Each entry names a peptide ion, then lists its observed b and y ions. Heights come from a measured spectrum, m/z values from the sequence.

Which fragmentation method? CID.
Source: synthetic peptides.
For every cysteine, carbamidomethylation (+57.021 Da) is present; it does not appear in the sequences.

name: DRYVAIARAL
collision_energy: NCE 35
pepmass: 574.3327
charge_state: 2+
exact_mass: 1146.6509
mz: [272.14, 430.28, 473.27, 508.79, 516.82, 534.27, 543.36, 605.30, 614.40, 713.47, 718.39, 789.43, 876.53]
y: [20, 20, 110, 40, 1000, 10, 40, 20, 60, 40, 40, 20, 90]
annotation: ["b2", "y4", "b8^2", "b9^2", "y9^2", "b4", "y5", "b5", "y6", "y7", "b6", "b7", "y8"]

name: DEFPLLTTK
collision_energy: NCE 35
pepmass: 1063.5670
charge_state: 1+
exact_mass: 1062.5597
mz: [349.21, 392.15, 462.29, 489.20, 575.38, 602.28, 672.43, 715.37, 816.41, 819.50, 917.46, 948.54]
y: [120, 50, 210, 100, 40, 120, 1000, 240, 150, 660, 50, 430]
annotation: ["y3", "b3", "y4", "b4", "y5", "b5", "y6", "b6", "b7", "y7", "b8", "y8"]

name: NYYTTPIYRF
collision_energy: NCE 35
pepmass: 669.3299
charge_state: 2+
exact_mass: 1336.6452
mz: [278.11, 322.19, 348.20, 441.18, 449.25, 485.25, 530.78, 542.22, 598.33, 612.31, 643.27, 695.39, 796.44, 853.41, 897.48, 1016.47, 1060.55]
y: [230, 80, 20, 450, 10, 100, 130, 170, 30, 40, 220, 1000, 400, 30, 580, 30, 660]
annotation: ["b2", "y2", "y5^2", "b3", "y7^2", "y3", "y8^2", "b4", "y4", "y9^2", "b5", "y5", "y6", "b7", "y7", "b8", "y8"]

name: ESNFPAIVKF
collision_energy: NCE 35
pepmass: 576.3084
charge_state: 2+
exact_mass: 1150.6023
mz: [166.09, 217.08, 294.18, 331.12, 337.72, 393.25, 411.25, 468.27, 478.19, 493.77, 506.33, 511.79, 646.28, 674.42, 759.37, 821.49, 858.44, 935.53, 986.53]
y: [10, 20, 500, 20, 20, 230, 40, 30, 80, 30, 90, 40, 10, 1000, 50, 70, 270, 60, 40]
annotation: ["y1", "b2", "y2", "b3", "y6^2", "y3", "y7^2", "y8^2", "b4", "b9^2", "y4", "y9^2", "b6", "y6", "b7", "y7", "b8", "y8", "b9"]

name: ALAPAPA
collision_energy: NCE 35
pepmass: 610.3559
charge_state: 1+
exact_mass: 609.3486
mz: [187.11, 256.17, 258.14, 353.22, 355.20, 424.26, 426.23, 521.31, 539.32]
y: [230, 20, 10, 50, 1000, 620, 190, 40, 20]
annotation: ["y2", "b3", "y3", "b4", "y4", "b5", "y5", "b6", "y6"]

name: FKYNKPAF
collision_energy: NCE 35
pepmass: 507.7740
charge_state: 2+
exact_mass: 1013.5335
mz: [166.09, 231.64, 237.12, 276.17, 277.14, 334.18, 389.72, 425.23, 434.24, 439.23, 462.27, 553.28, 576.31, 681.37, 739.38, 778.42, 849.46, 867.47]
y: [20, 190, 10, 280, 90, 130, 30, 170, 320, 110, 70, 20, 150, 90, 1000, 10, 30, 10]
annotation: ["y1", "y4^2", "y2", "b2", "b4^2", "y3", "b6^2", "b7^2", "y7^2", "b3", "y4", "b4", "y5", "b5", "y6", "b6", "b7", "y7"]

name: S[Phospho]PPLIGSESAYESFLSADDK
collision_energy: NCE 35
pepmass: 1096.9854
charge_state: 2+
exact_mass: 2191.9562
mz: [362.11, 377.17, 448.20, 475.20, 535.24, 587.77, 588.28, 623.29, 645.30, 648.32, 731.32, 732.33, 774.84, 795.39, 803.35, 859.89, 861.38, 882.42, 916.43, 948.41, 964.96, 1011.46, 1013.49, 1019.44, 1174.53, 1182.51, 1245.56, 1311.55, 1332.60, 1398.58, 1461.64, 1545.65, 1548.67, 1605.69, 1658.73, 1718.78, 1816.80, 1831.86, 1931.83]
y: [10, 190, 100, 50, 370, 20, 90, 10, 20, 180, 10, 60, 50, 220, 50, 60, 30, 400, 100, 20, 390, 320, 370, 110, 270, 40, 220, 80, 350, 60, 100, 50, 240, 1000, 40, 380, 10, 300, 40]
annotation: ["b3", "y3", "y4", "b4", "y5", "y10^2", "b5", "y11^2", "b6", "y6", "y13^2", "b7", "y14^2", "y7", "y15^2", "y16^2", "b8", "y8", "y17^2", "b9", "y18^2", "y9", "y19^2", "b10", "y10", "b11", "y11", "b12", "y12", "b13", "y13", "b14", "y14", "y15", "b15", "y16", "b17", "y17", "b18"]

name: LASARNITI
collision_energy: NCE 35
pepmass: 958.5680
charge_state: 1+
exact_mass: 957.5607
mz: [499.30, 613.34, 616.38, 687.41, 726.43, 774.45, 827.47, 845.48]
y: [190, 120, 20, 50, 60, 30, 110, 1000]
annotation: ["b5", "b6", "y5", "y6", "b7", "y7", "b8", "y8"]

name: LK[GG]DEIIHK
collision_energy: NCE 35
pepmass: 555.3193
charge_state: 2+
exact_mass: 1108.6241
mz: [284.17, 356.23, 357.20, 397.26, 413.74, 471.26, 482.27, 498.78, 510.34, 600.30, 639.38, 713.38, 754.41, 826.47, 963.53, 996.55]
y: [180, 180, 40, 160, 10, 180, 210, 540, 130, 80, 160, 160, 1000, 420, 310, 40]
annotation: ["y2", "b2", "b5^2", "y3", "b6^2", "b3", "b7^2", "y7^2", "y4", "b4", "y5", "b5", "y6", "b6", "b7", "y7"]

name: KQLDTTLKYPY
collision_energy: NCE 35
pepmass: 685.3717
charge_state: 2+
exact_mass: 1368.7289
mz: [257.16, 279.13, 342.19, 370.24, 392.72, 442.20, 443.24, 464.78, 485.27, 546.31, 557.29, 570.29, 586.32, 594.83, 621.32, 784.42, 800.45, 885.47, 928.55, 1000.50, 1091.61, 1113.58, 1241.64]
y: [20, 1000, 20, 30, 30, 424, 121, 81, 121, 121, 71, 101, 101, 222, 141, 91, 212, 141, 586, 81, 919, 71, 111]
annotation: ["b2", "y2", "y5^2", "b3", "y6^2", "y3", "y7^2", "b8^2", "b4", "b9^2", "y9^2", "y4", "b5", "b10^2", "y10^2", "y6", "b7", "y7", "b8", "y8", "b9", "y9", "y10"]

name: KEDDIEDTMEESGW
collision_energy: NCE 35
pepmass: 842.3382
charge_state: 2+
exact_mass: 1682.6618
mz: [258.14, 262.12, 349.15, 373.17, 478.19, 488.20, 601.28, 603.75, 607.24, 668.27, 711.78, 730.33, 738.28, 740.29, 845.35, 946.40, 954.35, 1077.44, 1083.39, 1196.48, 1206.48, 1311.50, 1335.53, 1422.56, 1426.53, 1479.58]
y: [20, 200, 320, 70, 250, 150, 610, 20, 430, 70, 200, 900, 540, 360, 20, 750, 650, 1000, 690, 140, 810, 30, 890, 660, 40, 560]
annotation: ["b2", "y2", "y3", "b3", "y4", "b4", "b5", "b10^2", "y5", "b11^2", "b12^2", "b6", "y6", "b13^2", "b7", "b8", "y8", "b9", "y9", "y10", "b10", "y11", "b11", "b12", "y12", "b13"]

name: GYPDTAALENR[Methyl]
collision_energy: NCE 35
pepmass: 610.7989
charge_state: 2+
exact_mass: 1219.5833
mz: [303.18, 432.22, 433.17, 500.76, 534.22, 545.30, 582.29, 616.34, 676.29, 687.38, 788.43, 789.38, 903.45, 918.42, 1000.51]
y: [20, 50, 10, 1000, 20, 50, 20, 40, 20, 30, 20, 40, 20, 20, 60]
annotation: ["y2", "y3", "b4", "y9^2", "b5", "y4", "y10^2", "y5", "b7", "y6", "y7", "b8", "y8", "b9", "y9"]

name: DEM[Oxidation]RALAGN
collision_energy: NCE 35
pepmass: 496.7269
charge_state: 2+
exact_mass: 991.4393
mz: [190.08, 245.08, 261.12, 366.67, 374.20, 392.11, 402.19, 430.70, 439.21, 445.24, 548.21, 601.34, 619.25, 732.33, 748.38, 803.37, 860.39]
y: [230, 50, 350, 20, 140, 20, 110, 110, 60, 80, 60, 60, 140, 1000, 130, 890, 320]
annotation: ["y2", "b2", "y3", "b6^2", "y4", "b3", "b7^2", "b8^2", "y8^2", "y5", "b4", "y6", "b5", "b6", "y7", "b7", "b8"]